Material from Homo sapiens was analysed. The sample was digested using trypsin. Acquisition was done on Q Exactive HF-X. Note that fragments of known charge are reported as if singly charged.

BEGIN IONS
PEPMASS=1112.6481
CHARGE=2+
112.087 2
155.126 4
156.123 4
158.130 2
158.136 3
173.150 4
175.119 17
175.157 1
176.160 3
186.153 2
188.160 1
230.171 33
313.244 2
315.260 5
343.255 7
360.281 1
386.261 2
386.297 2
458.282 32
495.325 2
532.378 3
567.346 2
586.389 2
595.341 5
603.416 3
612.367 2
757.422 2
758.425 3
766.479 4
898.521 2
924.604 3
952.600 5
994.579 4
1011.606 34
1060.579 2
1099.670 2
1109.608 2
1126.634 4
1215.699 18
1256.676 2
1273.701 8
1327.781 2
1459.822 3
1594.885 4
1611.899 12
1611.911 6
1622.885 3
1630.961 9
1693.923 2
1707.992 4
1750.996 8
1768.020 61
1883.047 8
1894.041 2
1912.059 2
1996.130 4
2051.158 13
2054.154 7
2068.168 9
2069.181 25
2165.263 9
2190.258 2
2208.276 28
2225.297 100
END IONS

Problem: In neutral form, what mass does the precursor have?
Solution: (m/z − 1.00728) × 2 = 2223.282 Da.

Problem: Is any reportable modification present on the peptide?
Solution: Yes, it bears a TMT 6/10/11-plex tag on the N-terminus, a TMT 6/10/11-plex tag on K4 and a TMT 6/10/11-plex tag on K11.

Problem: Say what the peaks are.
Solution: 112.087 [imm R-17]; 175.119 [y1]; 230.171 [whole tag]; 315.260 [a1]; 343.255 [b1]; 458.282 [b2]; 532.378 [y2]; 567.346 [a3]; 586.389 [y3-17]; 595.341 [b3]; 603.416 [y3]; 766.479 [y4]; 924.604 [a4]; 952.600 [b4]; 1099.670 [b5]; 1327.781 [b7]

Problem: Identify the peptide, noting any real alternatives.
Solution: (+229.16)-LDHK(+229.16)FDLMYAK(+229.16)R (99%)

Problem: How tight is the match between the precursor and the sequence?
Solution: Error in ppm: +0.4 (calculated m/z 1112.6476).

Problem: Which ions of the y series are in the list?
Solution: y1, y2, y3 and y4.

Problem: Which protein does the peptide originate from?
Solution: Tubulin alpha chain-like 3 (TUBAL3, A6NHL2), residues 398 to 409 (other genes whose proteins hold it: 6).

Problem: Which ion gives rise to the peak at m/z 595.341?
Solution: m/z 595.341: b3, the first 3 residues (LDH), charge 1+.